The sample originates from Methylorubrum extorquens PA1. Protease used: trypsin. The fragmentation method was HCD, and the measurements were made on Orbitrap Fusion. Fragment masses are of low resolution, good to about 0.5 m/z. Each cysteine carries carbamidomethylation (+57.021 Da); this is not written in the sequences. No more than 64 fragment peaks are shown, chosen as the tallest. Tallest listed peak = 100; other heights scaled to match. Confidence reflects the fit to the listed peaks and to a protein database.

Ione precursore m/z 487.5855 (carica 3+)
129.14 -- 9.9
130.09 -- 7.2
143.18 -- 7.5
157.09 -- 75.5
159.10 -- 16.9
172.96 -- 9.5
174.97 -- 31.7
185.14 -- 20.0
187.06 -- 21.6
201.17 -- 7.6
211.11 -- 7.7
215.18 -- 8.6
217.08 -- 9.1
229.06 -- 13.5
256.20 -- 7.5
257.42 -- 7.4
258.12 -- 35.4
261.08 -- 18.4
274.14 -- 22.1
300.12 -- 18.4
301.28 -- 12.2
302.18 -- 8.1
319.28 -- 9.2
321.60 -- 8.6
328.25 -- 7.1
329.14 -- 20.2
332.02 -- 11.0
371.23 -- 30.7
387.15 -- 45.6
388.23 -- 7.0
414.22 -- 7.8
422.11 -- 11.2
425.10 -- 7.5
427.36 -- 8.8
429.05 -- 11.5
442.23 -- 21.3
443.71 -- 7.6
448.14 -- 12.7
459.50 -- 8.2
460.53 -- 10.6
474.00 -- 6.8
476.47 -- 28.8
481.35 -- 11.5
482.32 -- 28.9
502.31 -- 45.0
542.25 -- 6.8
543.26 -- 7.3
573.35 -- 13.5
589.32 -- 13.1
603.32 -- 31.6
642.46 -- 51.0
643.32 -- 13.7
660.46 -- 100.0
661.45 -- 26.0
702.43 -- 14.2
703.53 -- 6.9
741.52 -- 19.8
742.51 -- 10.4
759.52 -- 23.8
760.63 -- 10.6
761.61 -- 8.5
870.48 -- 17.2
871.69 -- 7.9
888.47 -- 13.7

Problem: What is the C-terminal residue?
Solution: Arginine, i.e. R.

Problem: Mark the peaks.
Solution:
a2+ or y1-H2O+	157.09
y1+	174.97
b2+	185.14
y2-H2O+	256.20
y2+	274.14
b3+	300.12
b4+	371.23
y3+	387.15
y3+ iso1	388.23
a5+	414.22
b5+	442.23
y4+	502.31
b6+	573.35
y5+	603.32
y6+	660.46
y6+ iso1	661.45
b7+	702.43
b7+ iso1	703.53
y7+	759.52
y7+ iso1	760.63
y8-H2O+	870.48
y8+	888.47

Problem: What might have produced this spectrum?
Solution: ALDAAMEVGTDLVR - 99%

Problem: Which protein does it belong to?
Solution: serine-type D-Ala-D-Ala carboxypeptidase (TK0001_2859, A0A2N9AQ18), residues 380 to 393; the same sequence is also encoded elsewhere (other genes: 2).

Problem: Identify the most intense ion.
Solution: Ion y6+ is the peak at m/z 660.46: the last 6 residues (GTDLVR), charge 1+.

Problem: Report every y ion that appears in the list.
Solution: y1, y2, y3, y4, y5, y6, y7 and y8.